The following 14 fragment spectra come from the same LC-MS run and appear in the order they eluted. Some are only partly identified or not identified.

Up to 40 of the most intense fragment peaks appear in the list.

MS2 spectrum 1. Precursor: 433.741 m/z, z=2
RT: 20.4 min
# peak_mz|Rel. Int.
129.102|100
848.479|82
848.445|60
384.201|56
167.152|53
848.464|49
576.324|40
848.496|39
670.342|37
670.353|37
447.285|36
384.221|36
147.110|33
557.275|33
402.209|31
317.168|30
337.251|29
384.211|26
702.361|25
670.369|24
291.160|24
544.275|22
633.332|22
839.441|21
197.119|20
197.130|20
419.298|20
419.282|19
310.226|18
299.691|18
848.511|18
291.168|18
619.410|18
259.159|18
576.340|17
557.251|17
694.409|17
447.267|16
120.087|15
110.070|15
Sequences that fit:
  EIFRSSK	fair
Fragment ions: 147.110 y1 +K, 633.332 b5, 317.168 b5++, 129.102 y1-H2O, 702.361 b6-H2O

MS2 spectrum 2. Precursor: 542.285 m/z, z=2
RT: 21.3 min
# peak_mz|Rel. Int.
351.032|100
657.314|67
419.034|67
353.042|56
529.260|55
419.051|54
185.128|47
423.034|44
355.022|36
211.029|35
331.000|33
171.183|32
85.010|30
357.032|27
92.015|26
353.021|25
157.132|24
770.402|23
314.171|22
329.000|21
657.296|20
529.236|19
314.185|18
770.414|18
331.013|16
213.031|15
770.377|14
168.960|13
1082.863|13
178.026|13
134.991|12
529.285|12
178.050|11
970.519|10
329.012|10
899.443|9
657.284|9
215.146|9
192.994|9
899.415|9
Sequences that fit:
  LAEIGAPC[+57.0215]PR	good
Backbone bonds with an ion: 4 of 9
Protein: N5-carboxyaminoimidazole ribonucleotide synthase (purK, A0ABM9H7Z4)
Position in protein: 110-119
Protein's organism: Streptomyces globisporus
Fragment ions: 529.260 y4, 657.314 y6 +GA, 770.402 y7 +I, 899.443 y8 +E, 185.128 b2 +LA, 314.171 b3 +E, 157.132 a2

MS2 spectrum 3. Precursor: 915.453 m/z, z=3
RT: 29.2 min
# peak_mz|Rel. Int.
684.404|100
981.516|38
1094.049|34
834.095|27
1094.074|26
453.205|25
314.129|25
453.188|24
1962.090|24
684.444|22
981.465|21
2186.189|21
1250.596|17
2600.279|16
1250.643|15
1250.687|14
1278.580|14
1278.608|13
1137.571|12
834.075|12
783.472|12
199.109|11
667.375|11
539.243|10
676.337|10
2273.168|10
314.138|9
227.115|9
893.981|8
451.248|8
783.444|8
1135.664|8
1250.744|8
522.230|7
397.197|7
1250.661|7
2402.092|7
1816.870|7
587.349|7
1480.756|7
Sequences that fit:
  [+42.0106]-TTPESPQPVDAVDDDKSHVPPLTTR	good
Backbone bonds with an ion: 10 of 24
Protein: Transcriptional regulatory protein PdtaR (D3105_29875, A0A423URP3)
Position in protein: 2-26
Protein's organism: Streptomyces globisporus
Fragment ions: 587.349 y5, 684.404 y6 +P, 783.472 y7 +V, 1135.664 y10 +KSH, 1250.687 y11 +D, 1480.756 y13 +DD, 981.516 y18++, 1094.049 y20++ +PQ, 1137.571 y21++ +S, 1250.596 y23++ +PE, 667.375 y6-NH3, 453.205 b4-H2O, 199.109 int(TP), 539.243 int(PESPQ)

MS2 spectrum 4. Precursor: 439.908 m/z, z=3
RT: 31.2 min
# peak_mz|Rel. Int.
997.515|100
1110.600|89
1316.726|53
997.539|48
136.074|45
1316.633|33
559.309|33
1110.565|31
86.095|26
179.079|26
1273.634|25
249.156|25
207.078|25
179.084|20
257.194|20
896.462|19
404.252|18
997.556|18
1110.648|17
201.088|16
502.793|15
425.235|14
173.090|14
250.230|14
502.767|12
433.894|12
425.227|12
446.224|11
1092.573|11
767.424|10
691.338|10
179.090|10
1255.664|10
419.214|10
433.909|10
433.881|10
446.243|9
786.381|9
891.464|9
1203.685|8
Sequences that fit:
  AELLSLTDDKGR	good
Backbone bonds with an ion: 4 of 11
Fragment ions: 691.338 y6, 891.464 y8 +SL, 446.224 y8++, 502.767 y9++ +L, 559.309 y10++ +L, 201.088 b2 +AE, 173.090 a2, 433.909 parent-H2O+++, 86.095 Imm-L/I

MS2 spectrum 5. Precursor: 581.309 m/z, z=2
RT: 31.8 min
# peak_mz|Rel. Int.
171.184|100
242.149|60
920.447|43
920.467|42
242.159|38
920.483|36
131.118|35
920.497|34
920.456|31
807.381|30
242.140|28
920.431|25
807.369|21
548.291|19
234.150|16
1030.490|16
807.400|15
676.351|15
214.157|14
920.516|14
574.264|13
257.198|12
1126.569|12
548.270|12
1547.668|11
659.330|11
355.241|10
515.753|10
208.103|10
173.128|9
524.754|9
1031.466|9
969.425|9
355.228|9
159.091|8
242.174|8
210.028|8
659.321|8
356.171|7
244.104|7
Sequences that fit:
  IQLMQGWASK	good
Backbone bonds with an ion: 4 of 9
Fragment ions: 548.291 y5, 676.351 y6 +Q, 807.381 y7 +M, 920.467 y8 +L, 242.149 b2 +IQ, 355.228 b3 +L, 659.321 y6-NH3, 515.753 y9-H2O++, 214.157 a2, 159.091 Imm-W

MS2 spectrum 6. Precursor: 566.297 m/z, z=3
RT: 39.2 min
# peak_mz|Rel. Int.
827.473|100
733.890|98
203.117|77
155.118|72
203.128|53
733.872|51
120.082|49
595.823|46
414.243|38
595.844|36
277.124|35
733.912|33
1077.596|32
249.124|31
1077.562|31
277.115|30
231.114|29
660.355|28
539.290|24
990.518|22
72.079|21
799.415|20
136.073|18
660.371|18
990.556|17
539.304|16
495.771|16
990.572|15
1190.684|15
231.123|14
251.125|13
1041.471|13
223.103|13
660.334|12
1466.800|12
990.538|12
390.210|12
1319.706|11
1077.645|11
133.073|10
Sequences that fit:
  VMFELSYPNEKIAR	firm
Backbone bonds with an ion: 7 of 13
Protein: Large ribosomal subunit protein uL16 (rplP, A0A2U8NMH0)
Position in protein: 102-115
Protein's organism: Streptomyces globisporus
Fragment ions: 827.473 y7, 414.243 y7++, 990.538 y8 +Y, 495.771 y8++, 1077.562 y9 +S, 539.290 y9++, 595.823 y10++ +L, 1319.706 y11 +E, 660.355 y11++, 733.890 y12++ +F, 799.415 y13++ +M, 231.114 b2 +VM, 72.079 Imm-V, 120.082 Imm-F, 136.073 Imm-Y

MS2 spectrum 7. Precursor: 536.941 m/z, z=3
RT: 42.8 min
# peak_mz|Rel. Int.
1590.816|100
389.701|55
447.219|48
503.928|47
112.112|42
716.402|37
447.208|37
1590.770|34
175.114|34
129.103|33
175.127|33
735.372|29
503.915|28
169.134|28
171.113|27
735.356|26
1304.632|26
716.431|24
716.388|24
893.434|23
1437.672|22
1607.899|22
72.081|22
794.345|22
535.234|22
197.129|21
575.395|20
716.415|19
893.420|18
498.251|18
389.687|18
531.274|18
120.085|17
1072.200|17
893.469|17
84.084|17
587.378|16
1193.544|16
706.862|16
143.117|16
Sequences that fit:
  VSYPVDMTTKGTPGR	tentative
Fragment ions: 716.402 y7, 503.915 y14+++, 447.219 b4, 893.420 b8, 531.274 parent-NH3+++, 72.081 Imm-V

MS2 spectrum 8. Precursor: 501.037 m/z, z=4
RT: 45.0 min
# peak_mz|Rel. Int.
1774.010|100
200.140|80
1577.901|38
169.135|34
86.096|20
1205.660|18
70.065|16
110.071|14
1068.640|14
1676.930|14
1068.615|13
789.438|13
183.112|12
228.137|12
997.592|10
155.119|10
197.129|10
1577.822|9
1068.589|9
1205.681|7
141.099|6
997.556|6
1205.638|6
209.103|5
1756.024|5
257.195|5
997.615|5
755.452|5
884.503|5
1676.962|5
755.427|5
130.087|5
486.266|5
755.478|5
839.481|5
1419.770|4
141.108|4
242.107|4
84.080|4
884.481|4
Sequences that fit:
  NIPVGTTIHAIELRPGGGAK	good
Backbone bonds with an ion: 9 of 19
Protein: Large ribosomal subunit protein uL2 (rplB, A0ABN8UUH1)
Position in protein: 135-154
Protein's organism: Streptomyces globisporus
Fragment ions: 486.266 y6, 755.452 y8 +LR, 884.503 y9 +E, 997.592 y10 +I, 1068.615 y11 +A, 1205.681 y12 +H, 1577.901 y16, 789.438 y16++, 1676.930 y17 +V, 1774.010 y18 +P, 228.137 b2 +NI, 130.087 y1-NH3, 1756.024 y18-H2O, 200.140 a2, 169.135 int(PV-CO), 197.129 int(PV), 209.103 int(HA), 70.065 Imm-P, 84.080 Imm-K-NH3, 86.096 Imm-L/I, 110.071 Imm-H

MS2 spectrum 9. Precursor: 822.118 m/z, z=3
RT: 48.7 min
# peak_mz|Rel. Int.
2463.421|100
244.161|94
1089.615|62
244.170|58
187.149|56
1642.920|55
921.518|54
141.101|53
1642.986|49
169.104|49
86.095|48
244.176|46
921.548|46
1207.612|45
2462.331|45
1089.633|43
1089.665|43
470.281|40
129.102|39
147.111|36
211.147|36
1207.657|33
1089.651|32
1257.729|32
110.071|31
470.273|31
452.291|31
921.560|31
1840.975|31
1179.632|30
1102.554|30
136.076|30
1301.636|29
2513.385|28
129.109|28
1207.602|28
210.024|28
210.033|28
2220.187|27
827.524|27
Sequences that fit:
  LTGDWQAHKGLPAPAPLLQPEPK	tentative
Fragment ions: 147.111 y1 +K, 244.170 y2 +P, 921.548 y8, 1089.633 y10 +PA, 1257.729 y12 +PA, 1207.612 b11, 129.102 y1-H2O, 1179.632 a11, 452.291 int(PLLQ), 86.095 Imm-L/I, 110.071 Imm-H

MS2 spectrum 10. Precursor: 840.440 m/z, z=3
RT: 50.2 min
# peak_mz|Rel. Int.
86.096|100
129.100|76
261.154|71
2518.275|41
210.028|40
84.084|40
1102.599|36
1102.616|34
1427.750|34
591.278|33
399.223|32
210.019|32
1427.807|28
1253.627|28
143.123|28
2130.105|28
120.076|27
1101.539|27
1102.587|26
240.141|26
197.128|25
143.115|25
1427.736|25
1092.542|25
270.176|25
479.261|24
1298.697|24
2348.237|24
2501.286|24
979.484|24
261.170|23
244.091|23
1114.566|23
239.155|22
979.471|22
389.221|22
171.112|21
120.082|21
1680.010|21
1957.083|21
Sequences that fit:
  GLVEIFGRETPVELSFDQIQKN	good
Backbone bonds with an ion: 9 of 21
Protein: Transcription termination/antitermination protein NusG (nusG, A0A927BLJ9)
Position in protein: 276-297
Protein's organism: Streptomyces globisporus
Fragment ions: 261.154 y2 +KN, 389.221 y3 +Q, 979.484 y8, 171.112 b2 +GL, 270.176 b3 +V, 399.223 b4 +E, 1102.587 b10, 1298.697 b12 +PV, 1427.750 b13 +E, 86.096 Imm-L/I, 120.082 Imm-F

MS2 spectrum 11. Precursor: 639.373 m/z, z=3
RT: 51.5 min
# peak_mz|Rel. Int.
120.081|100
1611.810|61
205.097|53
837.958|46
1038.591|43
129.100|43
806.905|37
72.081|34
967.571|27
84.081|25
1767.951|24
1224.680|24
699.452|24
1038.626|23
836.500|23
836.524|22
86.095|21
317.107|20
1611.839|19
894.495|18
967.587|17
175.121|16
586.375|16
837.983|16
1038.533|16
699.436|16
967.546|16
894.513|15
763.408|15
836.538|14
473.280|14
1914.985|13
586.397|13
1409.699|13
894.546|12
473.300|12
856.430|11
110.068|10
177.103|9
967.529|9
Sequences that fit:
  KLTTDVQRPYAVVLGGAK	tentative
Fragment ions: 837.958 y16++, 894.513 y17++ +L, 72.081 Imm-V, 84.081 Imm-K-NH3, 86.095 Imm-L/I
Looks chimeric with: FGVSDNAWAMHLLGLQR/3 at m/z 638.99, with 175.121 y1, 205.097 b2, 473.280 y4, 699.452 y6, 967.546 y8, 1038.591 y9, 1611.810 y14

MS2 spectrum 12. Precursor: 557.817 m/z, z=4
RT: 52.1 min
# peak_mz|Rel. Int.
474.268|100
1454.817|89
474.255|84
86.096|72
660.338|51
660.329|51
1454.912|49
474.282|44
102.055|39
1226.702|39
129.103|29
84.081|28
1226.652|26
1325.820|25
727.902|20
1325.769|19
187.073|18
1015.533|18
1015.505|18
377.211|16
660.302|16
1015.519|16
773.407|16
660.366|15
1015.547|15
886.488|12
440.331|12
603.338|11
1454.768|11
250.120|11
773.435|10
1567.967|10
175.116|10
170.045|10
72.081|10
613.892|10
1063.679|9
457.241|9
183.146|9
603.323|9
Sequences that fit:
  KVLVPADRIAYVEIGEPTTR isolated at M+1	good
Backbone bonds with an ion: 9 of 19
Fragment ions: 175.116 y1 +R, 377.211 y3 +TT, 474.268 y4 +P, 660.329 y6 +GE, 773.407 y7 +I, 440.331 b4, 1063.679 b10, 1226.702 b11 +Y, 1325.769 b12 +V, 1454.817 b13 +E, 727.902 b13++, 457.241 y4-NH3, 72.081 Imm-V, 84.081 Imm-K-NH3, 86.096 Imm-L/I, 102.055 Imm-E

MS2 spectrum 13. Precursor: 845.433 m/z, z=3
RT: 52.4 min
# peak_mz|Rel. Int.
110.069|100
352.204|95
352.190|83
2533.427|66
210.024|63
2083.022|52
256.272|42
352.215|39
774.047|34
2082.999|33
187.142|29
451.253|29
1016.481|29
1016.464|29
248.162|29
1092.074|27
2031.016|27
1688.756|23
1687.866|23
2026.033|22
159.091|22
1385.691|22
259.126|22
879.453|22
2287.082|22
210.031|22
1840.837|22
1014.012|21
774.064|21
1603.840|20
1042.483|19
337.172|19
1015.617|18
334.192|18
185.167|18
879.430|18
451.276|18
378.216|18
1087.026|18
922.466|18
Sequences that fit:
  TLHVGPQITDGSLAQHWTGTWTK	tentative
Fragment ions: 248.162 y2 +TK, 879.430 y7, 1016.481 y8 +H, 1014.012 y18++, 352.204 b3 +TLH, 2287.082 b21, 334.192 b3-H2O, 2083.022 b20-H2O, 187.142 a2, 110.069 Imm-H, 159.091 Imm-W

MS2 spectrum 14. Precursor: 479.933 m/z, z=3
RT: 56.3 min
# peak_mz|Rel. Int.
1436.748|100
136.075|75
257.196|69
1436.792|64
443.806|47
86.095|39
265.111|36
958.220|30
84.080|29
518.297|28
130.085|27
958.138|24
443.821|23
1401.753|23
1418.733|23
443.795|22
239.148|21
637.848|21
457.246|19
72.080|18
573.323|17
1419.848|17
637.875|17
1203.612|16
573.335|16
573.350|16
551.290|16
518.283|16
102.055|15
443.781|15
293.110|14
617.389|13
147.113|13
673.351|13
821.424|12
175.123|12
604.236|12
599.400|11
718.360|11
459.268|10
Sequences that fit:
  YEKFDRPIIEK	good
Backbone bonds with an ion: 3 of 10
Fragment ions: 147.113 y1 +K, 573.335 y9++, 637.848 y10++ +E, 293.110 b2 +YE, 130.085 y1-NH3, 84.080 Imm-K-NH3, 86.095 Imm-L/I, 102.055 Imm-E, 136.075 Imm-Y

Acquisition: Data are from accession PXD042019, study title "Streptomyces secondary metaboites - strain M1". Sample organism: Streptomyces globisporus. A Streptomyces globisporus isolate (strain M1) from the rhizosphere of a traditional medicinal plant was characterised as a source of antimicrobial secondary metabolites. Its intracellular proteome from mycelium of a three-day broth culture was profiled by a single label-free shotgun proteomics run. Experimental condition: strain: M1 (rhizosphere isolate); material: mycelium (intracellular proteins); time: 3 days; extract: tryptic/Lys-C peptides of TCA-precipitated protein. Protease used: trypsin. Recorded on TripleTOF 5600.